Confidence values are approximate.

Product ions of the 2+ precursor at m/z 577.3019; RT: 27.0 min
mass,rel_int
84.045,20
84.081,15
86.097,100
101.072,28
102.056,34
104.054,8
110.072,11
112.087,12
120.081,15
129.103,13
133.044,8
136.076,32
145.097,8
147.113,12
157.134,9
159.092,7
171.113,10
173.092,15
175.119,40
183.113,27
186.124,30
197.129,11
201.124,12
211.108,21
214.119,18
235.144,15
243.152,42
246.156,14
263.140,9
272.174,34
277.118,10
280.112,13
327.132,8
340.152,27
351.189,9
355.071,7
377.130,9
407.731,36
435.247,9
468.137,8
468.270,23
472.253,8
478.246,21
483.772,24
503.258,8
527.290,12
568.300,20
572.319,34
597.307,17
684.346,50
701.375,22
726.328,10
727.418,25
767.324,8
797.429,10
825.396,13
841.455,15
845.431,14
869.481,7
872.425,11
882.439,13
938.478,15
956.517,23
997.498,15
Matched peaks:
m/z 84.045: a_1
m/z 86.097: L/I immonium
m/z 101.072: Q immonium
m/z 102.056: E immonium
m/z 112.087: R-NH3 immonium
m/z 175.119: y_1
m/z 183.113: a_2
m/z 201.124: int. LS
m/z 211.108: b_2
m/z 272.174: y_2
m/z 340.152: b_3
m/z 351.189: y_6++
m/z 407.731: y_7++
m/z 468.270: y_4-NH3
m/z 472.253: y_8++
m/z 568.300: precursor-H2O++
m/z 597.307: y_5-NH3
m/z 684.346: y_6-NH3
m/z 701.375: y_6
m/z 726.328: b_7
m/z 797.429: y_7-NH3
m/z 882.439: b_8
Match: (-17.03)-QVELSEGRPR
Confidence in the match: very strong, 99%
Other candidates: none
Chemical formula: C48H80N16O17 | Precursor error: +0.4 ppm | Intensity explained: 48% | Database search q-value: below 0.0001 | Species: Gibberella zeae | Order taken from the database: Q1-V2, S5-G7

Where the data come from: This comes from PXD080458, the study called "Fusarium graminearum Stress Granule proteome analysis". This sample is of Fusarium graminearum origin. Sample details: extract: stress granule-enriched fraction. Digestion enzyme: trypsin. The measurements were made on Q Exactive.